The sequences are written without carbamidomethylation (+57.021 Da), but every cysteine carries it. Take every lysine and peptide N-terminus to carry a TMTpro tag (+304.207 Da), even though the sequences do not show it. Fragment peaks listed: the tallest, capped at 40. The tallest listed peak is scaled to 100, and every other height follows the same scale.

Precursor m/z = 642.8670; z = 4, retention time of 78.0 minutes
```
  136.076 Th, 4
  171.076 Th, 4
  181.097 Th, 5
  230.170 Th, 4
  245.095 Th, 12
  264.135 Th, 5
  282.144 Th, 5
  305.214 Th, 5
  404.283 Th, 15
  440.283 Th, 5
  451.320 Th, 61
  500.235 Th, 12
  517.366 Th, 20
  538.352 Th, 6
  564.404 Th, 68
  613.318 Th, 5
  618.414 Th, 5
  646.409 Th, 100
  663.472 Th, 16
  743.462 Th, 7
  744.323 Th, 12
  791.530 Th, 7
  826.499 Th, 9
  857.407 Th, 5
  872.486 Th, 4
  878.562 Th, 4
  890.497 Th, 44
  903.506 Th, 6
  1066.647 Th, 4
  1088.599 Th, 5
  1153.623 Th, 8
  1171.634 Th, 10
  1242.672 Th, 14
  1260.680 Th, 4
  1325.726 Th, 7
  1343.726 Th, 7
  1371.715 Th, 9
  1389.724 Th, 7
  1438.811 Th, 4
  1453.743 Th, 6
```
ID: VLEPM[Oxidation]PTTAEISTSGAVLK
ID confidence: 99%
Chemical formula: C101[13C]14H196N22[15N]4O36S
Calculated mass: 2567.4377 Da
Precursor mass error: +0.5 ppm
Intensity explained: 85%
Cleavages seen: 14 of 18
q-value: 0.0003
Observed mass: 2567.439 Da
Peak assignments:
b3+	646.409
y2+	564.404
y1+	451.320
b5+	890.497
b2+	517.366
y3+	663.472
b1+	404.283
b9-H2O+	1242.672
internal PTTAE	500.235
internal PM[Oxidation]	245.095
b8-H2O+	1171.634
b10-H2O+	1371.715
b5-CH4SO+	826.499
b4+	743.462
b10+	1389.724
y5+	791.530
b10-CH4SO+	1325.726
a3+	618.414
whole tag	305.214
internal PTTAEI	613.318
b7+	1088.599
b11-CH4SO+	1438.811
y8+	1066.647
y6+	878.562
b5-H2O+	872.486
b9+	1260.680

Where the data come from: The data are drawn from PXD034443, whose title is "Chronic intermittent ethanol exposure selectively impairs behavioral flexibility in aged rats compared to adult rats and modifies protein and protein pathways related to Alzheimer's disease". The sample is from Rattus norvegicus. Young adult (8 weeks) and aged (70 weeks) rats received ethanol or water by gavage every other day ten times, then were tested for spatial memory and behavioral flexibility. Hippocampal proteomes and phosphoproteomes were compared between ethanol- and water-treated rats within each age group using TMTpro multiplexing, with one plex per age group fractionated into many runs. Experimental condition: material: hippocampus; time: aged (70 weeks old at start); tmt mix: ethanol gavage and water gavage rats; fraction: 17. Digestion of the proteins employed trypsin. Instrument = Q Exactive HF.